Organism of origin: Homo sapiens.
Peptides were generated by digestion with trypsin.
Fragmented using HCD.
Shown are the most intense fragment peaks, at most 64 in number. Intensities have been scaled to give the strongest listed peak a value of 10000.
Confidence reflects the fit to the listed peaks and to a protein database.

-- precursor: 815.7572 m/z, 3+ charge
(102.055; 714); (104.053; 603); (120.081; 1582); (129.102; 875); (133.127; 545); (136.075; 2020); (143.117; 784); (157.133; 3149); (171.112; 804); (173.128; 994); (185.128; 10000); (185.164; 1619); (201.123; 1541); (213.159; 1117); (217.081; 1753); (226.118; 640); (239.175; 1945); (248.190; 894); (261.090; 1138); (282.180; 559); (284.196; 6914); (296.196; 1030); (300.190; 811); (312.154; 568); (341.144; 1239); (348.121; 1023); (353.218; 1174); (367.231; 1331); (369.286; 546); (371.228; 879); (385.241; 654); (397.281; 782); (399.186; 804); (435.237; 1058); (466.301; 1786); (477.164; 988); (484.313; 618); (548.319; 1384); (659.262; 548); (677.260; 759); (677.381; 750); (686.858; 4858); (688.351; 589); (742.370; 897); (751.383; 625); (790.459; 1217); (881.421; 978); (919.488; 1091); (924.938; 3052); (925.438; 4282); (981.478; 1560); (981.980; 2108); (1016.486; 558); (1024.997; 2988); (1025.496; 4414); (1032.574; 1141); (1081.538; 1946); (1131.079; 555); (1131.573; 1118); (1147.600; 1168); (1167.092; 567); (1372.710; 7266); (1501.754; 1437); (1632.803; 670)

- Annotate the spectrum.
  435.237: y3, 548.319: y4, 919.488: y7, 1032.574: y8, 1147.600: y9, 1372.710: y11, 686.858: y11++, 1501.754: y12, 751.383: y12++, 1632.803: y13, 881.421: y14++, 924.938: y15++, 981.478: y16++, 1024.997: y17++, 1081.538: y18++, 1131.079: y19++, 185.128: b2, 284.196: b3, 397.281: b4, 484.313: b5, 129.102: y1-H2O, 742.370: y12-H2O++, 1016.486: y17-NH3++, 466.301: b5-H2O, 157.133: a2, 369.286: a4, 143.117: int(AV-CO), 171.112: int(AV), 173.128: int(LS-CO), 185.164: int(VL-CO), 201.123: int(LS), 213.159: int(VL), 217.081: int(SE), 226.118: int(PQ), 261.090: int(EM), 282.180: int(VLS-H2O), 300.190: int(VLS), 341.144: int(PQD), 348.121: int(SEM), 371.228: int(AVLS), 477.164: int(SEME), 102.055: immonium E, 104.053: immonium M, 925.438: y15++ iso1, 981.980: y16++ iso1, 1025.496: y17++ iso1, 1131.573: y19++ iso1

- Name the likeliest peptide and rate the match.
  IAVLSLSEMEPQDLELELC[Carbamidomethyl]KK [confident, 99%]

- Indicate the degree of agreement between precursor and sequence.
  The error is -1.8 ppm relative to the theoretical m/z of 815.7587.

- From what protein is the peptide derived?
  Phosphatidylinositide phosphatase SAC2 (INPP5F, Q9Y2H2), residues 89 to 109.

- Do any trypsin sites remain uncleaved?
  Missed after K20; count 1.

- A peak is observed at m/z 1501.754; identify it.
  The peak at m/z 1501.754 is assigned to y12, which represents the last 12 residues (EPQDLELELCKK), charge 1+.